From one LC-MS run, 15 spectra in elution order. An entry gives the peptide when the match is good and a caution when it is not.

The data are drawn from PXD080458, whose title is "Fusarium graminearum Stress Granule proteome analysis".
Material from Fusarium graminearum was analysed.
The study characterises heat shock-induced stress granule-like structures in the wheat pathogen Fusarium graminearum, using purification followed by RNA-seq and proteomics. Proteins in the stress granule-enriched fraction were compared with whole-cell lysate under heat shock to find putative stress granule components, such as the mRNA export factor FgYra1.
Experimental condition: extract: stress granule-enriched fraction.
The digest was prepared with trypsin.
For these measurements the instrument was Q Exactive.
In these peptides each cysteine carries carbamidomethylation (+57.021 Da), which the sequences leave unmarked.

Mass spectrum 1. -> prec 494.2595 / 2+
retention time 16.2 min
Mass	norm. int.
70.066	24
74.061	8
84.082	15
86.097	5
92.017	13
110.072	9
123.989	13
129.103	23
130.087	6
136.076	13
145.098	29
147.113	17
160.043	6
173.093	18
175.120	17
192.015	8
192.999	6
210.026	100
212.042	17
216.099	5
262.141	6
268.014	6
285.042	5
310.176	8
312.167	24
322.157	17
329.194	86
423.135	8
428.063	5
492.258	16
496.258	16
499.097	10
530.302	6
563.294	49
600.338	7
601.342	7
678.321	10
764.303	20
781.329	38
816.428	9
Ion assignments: y(1) = 147.113, y(2) = 262.141, y(6) = 600.338, b(2) = 173.093, y(1)-H2O = 129.103, y(1)-NH3 = 130.087, a(1) = 74.061, a(2) = 145.098, immonium P = 70.066, immonium K-NH3 = 84.082, immonium L/I = 86.097
Peptide candidates: {"TASQAGPLDK": "strong, 90%"}

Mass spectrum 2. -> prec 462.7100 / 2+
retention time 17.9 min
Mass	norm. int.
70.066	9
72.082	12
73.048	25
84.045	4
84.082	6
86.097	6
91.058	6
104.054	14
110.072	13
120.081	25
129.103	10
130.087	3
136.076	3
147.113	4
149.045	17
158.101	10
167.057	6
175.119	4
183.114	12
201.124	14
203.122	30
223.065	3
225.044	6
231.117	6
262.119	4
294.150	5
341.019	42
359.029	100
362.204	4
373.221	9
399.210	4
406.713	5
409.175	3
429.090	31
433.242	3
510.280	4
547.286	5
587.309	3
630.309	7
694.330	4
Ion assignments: y(1) = 147.113, y(2) = 294.150, y(3) = 409.175, b(2) = 231.117, y(1)-H2O = 129.103, y(1)-NH3 = 130.087, y(6)-CH4SO = 630.309, a(2) = 203.122, immonium V = 72.082, immonium K-NH3 = 84.082, immonium M = 104.054
Peptide candidates: {"MVADVDM[Oxidation]K": "very strong, 98%"}

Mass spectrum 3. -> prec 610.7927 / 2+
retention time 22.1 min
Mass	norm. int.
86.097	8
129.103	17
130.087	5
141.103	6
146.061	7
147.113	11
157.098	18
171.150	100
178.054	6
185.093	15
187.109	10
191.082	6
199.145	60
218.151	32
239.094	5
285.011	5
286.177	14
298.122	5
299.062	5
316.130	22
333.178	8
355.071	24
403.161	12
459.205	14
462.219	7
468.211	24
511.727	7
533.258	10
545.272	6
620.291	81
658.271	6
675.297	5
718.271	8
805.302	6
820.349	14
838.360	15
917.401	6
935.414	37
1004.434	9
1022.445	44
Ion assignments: y(3) = 459.205, y(5) = 675.297, y(8) = 1022.445, y(8)++ = 511.727, b(2) = 199.145, y(5)-NH3 = 658.271, y(8)-H2O = 1004.434, a(2) = 171.150
Peptide candidates: {"VVFEASEM[Oxidation]HR": "moderate, 80%"}

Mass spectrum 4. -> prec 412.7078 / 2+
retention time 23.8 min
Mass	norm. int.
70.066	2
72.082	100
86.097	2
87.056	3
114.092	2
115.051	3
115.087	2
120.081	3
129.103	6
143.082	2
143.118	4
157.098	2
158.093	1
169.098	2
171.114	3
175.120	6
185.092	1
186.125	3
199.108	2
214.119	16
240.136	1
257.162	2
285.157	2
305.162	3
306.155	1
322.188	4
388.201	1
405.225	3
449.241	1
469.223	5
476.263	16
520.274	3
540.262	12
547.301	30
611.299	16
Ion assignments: y(1) = 175.120, y(2) = 322.188, y(3) = 469.223, y(4) = 540.262, y(5) = 611.299, y(5)++ = 306.155, b(2) = 115.051, b(3) = 214.119, b(4) = 285.157, y(1)-NH3 = 158.093, y(2)-NH3 = 305.162, y(3)-CH4SO = 405.225, y(4)-CH4SO = 476.263, y(5)-CH4SO = 547.301, a(2) = 87.056, a(3) = 186.125, a(4) = 257.162, int(AA-CO) = 115.087, int(GV-CO) = 129.103, int(AA) = 143.082, int(VA-CO) = 143.118, int(GV) = 157.098, int(VA) = 171.114, immonium V = 72.082, immonium F = 120.081
Peptide candidates: {"GGVAAM[Oxidation]FR": "very strong, 99%"}

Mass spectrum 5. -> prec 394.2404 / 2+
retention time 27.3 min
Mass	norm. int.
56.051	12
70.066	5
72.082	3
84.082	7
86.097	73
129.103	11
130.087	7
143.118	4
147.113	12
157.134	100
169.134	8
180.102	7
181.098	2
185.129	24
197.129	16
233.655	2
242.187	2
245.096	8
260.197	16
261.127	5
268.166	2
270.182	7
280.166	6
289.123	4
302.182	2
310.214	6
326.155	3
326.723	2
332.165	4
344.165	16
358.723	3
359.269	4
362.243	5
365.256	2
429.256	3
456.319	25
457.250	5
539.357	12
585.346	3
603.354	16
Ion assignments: y(1) = 147.113, y(2) = 260.197, y(3) = 359.269, y(4) = 456.319, y(5) = 603.354, y(5)++ = 302.182, y(6)++ = 358.723, b(2) = 185.129, b(3) = 332.165, y(1)-H2O = 129.103, y(1)-NH3 = 130.087, y(2)-H2O = 242.187, y(5)-CH4SO = 539.357, y(5)-CH4SO++ = 270.182, y(6)-CH4SO++ = 326.723, b(3)-CH4SO = 268.166, a(2) = 157.134, parent-CH4SO++ = 362.243, int(PV-CO) = 169.134, int(PV) = 197.129, int(M[Oxidation]P) = 245.096, int(IM[Oxidation]) = 261.127, int(PVI) = 310.214, int(M[Oxidation]PV) = 344.165, int(IM[Oxidation]PV) = 457.250, immonium P = 70.066, immonium V = 72.082, immonium K-NH3 = 84.082, immonium L/I = 86.097
Peptide candidates: {"AIM[Oxidation]PVIK": "very strong, 99%"}

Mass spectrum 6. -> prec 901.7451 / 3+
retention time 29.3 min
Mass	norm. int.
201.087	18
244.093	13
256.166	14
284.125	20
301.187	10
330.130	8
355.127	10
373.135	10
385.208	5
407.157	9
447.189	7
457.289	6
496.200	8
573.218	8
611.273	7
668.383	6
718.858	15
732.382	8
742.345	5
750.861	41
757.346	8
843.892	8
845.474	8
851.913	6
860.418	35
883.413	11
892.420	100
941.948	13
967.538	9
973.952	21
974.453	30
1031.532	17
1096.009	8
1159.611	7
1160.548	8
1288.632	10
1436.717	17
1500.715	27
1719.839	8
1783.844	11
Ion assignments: y(3) = 301.187, y(4) = 457.289, y(6) = 732.382, y(7) = 845.474, y(9) = 1031.532, y(11) = 1288.632, y(13) = 1500.715, y(13)++ = 750.861, y(15)++ = 843.892, y(16) = 1783.844, y(16)++ = 892.420, y(17)++ = 973.952, b(3) = 256.166, b(4) = 385.208, y(6)-CH4SO = 668.383, y(9)-CH4SO = 967.538, y(13)-CH4SO = 1436.717, y(13)-CH4SO++ = 718.858, y(13)-NH3++ = 742.345, y(16)-CH4SO = 1719.839, y(16)-CH4SO++ = 860.418, y(16)-H2O++ = 883.413, y(17)-CH4SO++ = 941.948, b(6)-NH3 = 611.273, int(AE) = 201.087, int(EN) = 244.093, int(PGE) = 284.125, int(AEE) = 330.130, int(EEN-H2O) = 355.127, int(EEN) = 373.135, int(NEY) = 407.157, int(EYPG) = 447.189, y(17)++ isotope = 974.453
Peptide candidates: {"ALAEENEYPGEPDEQGEIQM[Oxidation]RPGK": "very strong, 99%"}

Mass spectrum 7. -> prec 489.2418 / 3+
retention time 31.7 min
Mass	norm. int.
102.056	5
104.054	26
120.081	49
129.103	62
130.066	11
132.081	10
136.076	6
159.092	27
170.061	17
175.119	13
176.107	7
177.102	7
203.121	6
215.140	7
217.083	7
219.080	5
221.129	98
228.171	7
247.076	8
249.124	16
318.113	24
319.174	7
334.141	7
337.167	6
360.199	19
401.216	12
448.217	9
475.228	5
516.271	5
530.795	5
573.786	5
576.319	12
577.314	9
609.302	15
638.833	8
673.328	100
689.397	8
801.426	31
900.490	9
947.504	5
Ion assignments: y(1) = 175.119, y(3) = 360.199, y(4) = 475.228, y(6) = 673.328, y(6)++ = 337.167, y(7) = 801.426, y(7)++ = 401.216, y(8) = 900.490, y(9)++ = 516.271, y(10)++ = 573.786, y(11)++ = 609.302, b(2) = 249.124, a(2) = 221.129, int(TD) = 217.083, int(DM-CO) = 219.080, int(VK) = 228.171, int(DM) = 247.076, int(ADM) = 318.113, int(FAD) = 334.141, immonium M = 104.054, immonium F = 120.081
Peptide candidates: {"TFADMVKPTDANR": "very strong, 99%"}

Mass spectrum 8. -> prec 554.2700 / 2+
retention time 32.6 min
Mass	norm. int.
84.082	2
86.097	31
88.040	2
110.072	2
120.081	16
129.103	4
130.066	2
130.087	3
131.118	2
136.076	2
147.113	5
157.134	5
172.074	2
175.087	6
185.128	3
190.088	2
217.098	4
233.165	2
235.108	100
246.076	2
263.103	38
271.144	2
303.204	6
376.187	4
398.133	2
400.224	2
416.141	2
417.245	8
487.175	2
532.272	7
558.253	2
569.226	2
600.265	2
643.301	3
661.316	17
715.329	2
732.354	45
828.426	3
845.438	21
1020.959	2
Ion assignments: y(1) = 147.113, y(3) = 303.204, y(4) = 417.245, y(5) = 532.272, y(6) = 661.316, y(7) = 732.354, y(8) = 845.438, b(2) = 263.103, b(3) = 376.187, y(1)-H2O = 129.103, y(1)-NH3 = 130.087, y(4)-NH3 = 400.224, y(6)-H2O = 643.301, y(7)-NH3 = 715.329, b(5)-H2O = 558.253, a(1) = 88.040, a(2) = 235.108, int(LA-CO) = 157.134, int(NG) = 172.074, int(LA) = 185.128, int(EDNG) = 416.141, immonium K-NH3 = 84.082, immonium L/I = 86.097, immonium F = 120.081
Peptide candidates: {"DFLAEDNGVK": "very strong, 99%"}

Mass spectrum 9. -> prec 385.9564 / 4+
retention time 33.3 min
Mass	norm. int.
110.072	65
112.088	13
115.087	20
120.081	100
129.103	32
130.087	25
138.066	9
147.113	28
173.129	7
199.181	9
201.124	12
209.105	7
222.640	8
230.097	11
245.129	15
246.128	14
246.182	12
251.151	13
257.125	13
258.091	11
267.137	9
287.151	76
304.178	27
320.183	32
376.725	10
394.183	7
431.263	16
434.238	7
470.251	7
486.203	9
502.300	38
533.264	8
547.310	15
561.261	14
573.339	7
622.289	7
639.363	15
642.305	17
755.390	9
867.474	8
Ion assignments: y(1) = 147.113, y(2) = 246.182, y(4) = 431.263, y(5) = 502.300, y(6) = 639.363, y(6)++ = 320.183, y(7)++ = 376.725, y(8) = 867.474, y(8)++ = 434.238, b(2) = 304.178, b(4) = 561.261, y(1)-H2O = 129.103, y(1)-NH3 = 130.087, b(2)-NH3 = 287.151, a(4) = 533.264, int(HA) = 209.105, int(PC-CO) = 230.097, int(LH) = 251.151, int(AGQ) = 257.125, int(PC) = 258.091, int(HAGQ) = 394.183, int(PCID) = 486.203, immonium H = 110.072, immonium R-NH3 = 112.088, immonium F = 120.081
Peptide candidates: {"FRPCIDLHAGQVK": "very strong, 99%"}

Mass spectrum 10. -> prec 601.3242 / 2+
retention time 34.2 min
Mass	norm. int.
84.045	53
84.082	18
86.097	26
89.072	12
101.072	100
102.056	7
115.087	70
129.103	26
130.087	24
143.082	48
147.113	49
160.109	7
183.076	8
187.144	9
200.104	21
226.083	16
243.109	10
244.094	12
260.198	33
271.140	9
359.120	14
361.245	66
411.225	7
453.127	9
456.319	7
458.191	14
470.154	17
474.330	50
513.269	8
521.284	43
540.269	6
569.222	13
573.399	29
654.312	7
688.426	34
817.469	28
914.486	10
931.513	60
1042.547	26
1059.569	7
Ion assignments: y(1) = 147.113, y(2) = 260.198, y(3) = 361.245, y(4) = 474.330, y(5) = 573.399, y(6) = 688.426, y(7) = 817.469, y(8) = 931.513, y(9) = 1059.569, b(2) = 143.082, b(3) = 271.140, y(1)-H2O = 129.103, y(1)-NH3 = 130.087, y(4)-H2O = 456.319, y(8)-NH3 = 914.486, y(9)-NH3 = 1042.547, y(9)-H2O++ = 521.284, a(2) = 115.087, int(AQ) = 200.104, int(NE-H2O) = 226.083, int(QN) = 243.109, int(NE) = 244.094, int(NED) = 359.120, int(NEDV) = 458.191, immonium E-H2O = 84.045, immonium K-NH3 = 84.082, immonium L/I = 86.097, immonium Q = 101.072, immonium E = 102.056
Peptide candidates: {"AAQNEDVLTLK": "very strong, 99%"}

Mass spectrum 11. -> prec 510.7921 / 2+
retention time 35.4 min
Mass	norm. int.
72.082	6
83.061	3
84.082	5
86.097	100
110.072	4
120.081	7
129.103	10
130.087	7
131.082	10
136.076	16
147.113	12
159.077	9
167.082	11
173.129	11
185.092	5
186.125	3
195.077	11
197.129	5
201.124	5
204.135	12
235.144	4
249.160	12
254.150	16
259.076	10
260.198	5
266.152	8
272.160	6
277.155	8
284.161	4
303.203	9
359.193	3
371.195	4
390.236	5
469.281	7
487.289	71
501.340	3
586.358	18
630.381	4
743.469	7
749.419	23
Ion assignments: y(1) = 147.113, y(2) = 204.135, y(3) = 303.203, y(4) = 390.236, y(5) = 487.289, y(6) = 586.358, y(7) = 749.419, b(2) = 159.077, b(3) = 272.160, y(1)-H2O = 129.103, y(1)-NH3 = 130.087, y(2)-H2O = 186.125, y(5)-H2O = 469.281, y(5)-H2O++ = 235.144, b(3)-H2O = 254.150, a(2) = 131.082, int(PS-H2O) = 167.082, int(SI-CO) = 173.129, int(PS) = 185.092, int(VP) = 197.129, int(SI) = 201.124, int(IY-CO) = 249.160, int(VPS-H2O) = 266.152, int(IY) = 277.155, int(VPS) = 284.161, immonium V = 72.082, immonium K-NH3 = 84.082, immonium L/I = 86.097, immonium Y = 136.076
Peptide candidates: {"ASIYVPSVGK": "very strong, 99%"}

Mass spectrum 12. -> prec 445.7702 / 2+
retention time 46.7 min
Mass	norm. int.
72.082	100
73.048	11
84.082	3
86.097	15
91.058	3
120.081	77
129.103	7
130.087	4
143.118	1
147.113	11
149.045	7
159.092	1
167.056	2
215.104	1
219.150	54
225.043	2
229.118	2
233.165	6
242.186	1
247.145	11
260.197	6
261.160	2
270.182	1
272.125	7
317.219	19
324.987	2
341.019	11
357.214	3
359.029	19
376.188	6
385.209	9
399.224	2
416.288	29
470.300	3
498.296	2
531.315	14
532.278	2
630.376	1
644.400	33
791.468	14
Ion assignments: y(1) = 147.113, y(2) = 260.197, y(3) = 317.219, y(4) = 416.288, y(5) = 531.315, y(6) = 644.400, y(7) = 791.468, b(2) = 247.145, y(1)-H2O = 129.103, y(1)-NH3 = 130.087, y(2)-H2O = 242.186, a(2) = 219.150, int(DV) = 215.104, int(LD) = 229.118, int(FL-CO) = 233.165, int(FL) = 261.160, int(VGL) = 270.182, int(DVG) = 272.125, int(FLD) = 376.188, int(LDVG) = 385.209, immonium V = 72.082, immonium K-NH3 = 84.082, immonium L/I = 86.097, immonium F = 120.081
Peptide candidates: {"VFLDVGLK": "very strong, 99%"}

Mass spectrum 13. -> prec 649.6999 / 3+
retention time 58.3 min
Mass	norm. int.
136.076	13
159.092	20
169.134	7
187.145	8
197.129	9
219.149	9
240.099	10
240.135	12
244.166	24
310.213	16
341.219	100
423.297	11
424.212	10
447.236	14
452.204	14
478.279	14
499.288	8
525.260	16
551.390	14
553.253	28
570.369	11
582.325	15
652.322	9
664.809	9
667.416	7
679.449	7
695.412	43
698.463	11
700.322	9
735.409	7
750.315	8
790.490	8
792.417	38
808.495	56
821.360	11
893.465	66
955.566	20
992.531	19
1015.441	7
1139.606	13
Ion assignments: y(2) = 244.166, y(3) = 341.219, y(4) = 478.279, y(7) = 792.417, y(8) = 893.465, y(8)++ = 447.236, y(9) = 992.531, y(10) = 1139.606, b(5) = 582.325, b(6) = 695.412, b(7) = 808.495, b(8) = 955.566, b(13)++ = 735.409, b(2)-H2O = 240.099, b(7)-H2O = 790.490, a(6) = 667.416, int(PV-CO) = 169.134, int(PV) = 197.129, int(PVL) = 310.213, int(PVLL) = 423.297, int(GAWH) = 452.204, int(PVLLF) = 570.369, immonium W = 159.092
Peptide candidates: {"[Acetyl]-SQKPVLLFVTGAWHPPK": "very strong, 99%"}

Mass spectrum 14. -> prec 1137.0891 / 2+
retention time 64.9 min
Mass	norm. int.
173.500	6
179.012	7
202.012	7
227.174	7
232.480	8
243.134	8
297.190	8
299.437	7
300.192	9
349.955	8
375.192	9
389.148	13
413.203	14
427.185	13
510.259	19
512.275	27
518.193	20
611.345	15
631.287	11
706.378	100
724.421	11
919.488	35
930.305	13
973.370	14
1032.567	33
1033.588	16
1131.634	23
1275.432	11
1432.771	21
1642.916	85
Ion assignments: y(4) = 510.259, y(6) = 706.378, y(9) = 919.488, y(10) = 1032.567, y(11) = 1131.634, y(14) = 1432.771, y(16) = 1642.916, b(2) = 243.134, b(4) = 518.193, b(5) = 631.287, int(DCL) = 389.148, int(PLSD) = 413.203, int(PLSDV) = 512.275, int(PLSDVV) = 611.345
Peptide candidates: {"LEDCLPLSDVVIGGVPVESFK": "strong, 90%"}

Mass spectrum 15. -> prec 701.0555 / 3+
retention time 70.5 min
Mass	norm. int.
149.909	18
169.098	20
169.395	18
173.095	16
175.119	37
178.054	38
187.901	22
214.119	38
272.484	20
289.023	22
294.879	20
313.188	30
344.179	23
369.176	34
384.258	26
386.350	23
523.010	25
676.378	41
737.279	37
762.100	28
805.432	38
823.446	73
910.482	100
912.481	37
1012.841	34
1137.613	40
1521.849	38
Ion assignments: y(1) = 175.119, y(6) = 676.378, y(7) = 823.446, y(8) = 910.482, y(10) = 1137.613, b(3) = 214.119, b(4) = 313.188, y(7)-H2O = 805.432, int(PA) = 169.098, int(PAAE) = 369.176
Peptide candidates: {"GVGVVPAAEALNLSFTGVMLR": "strong, 90%"}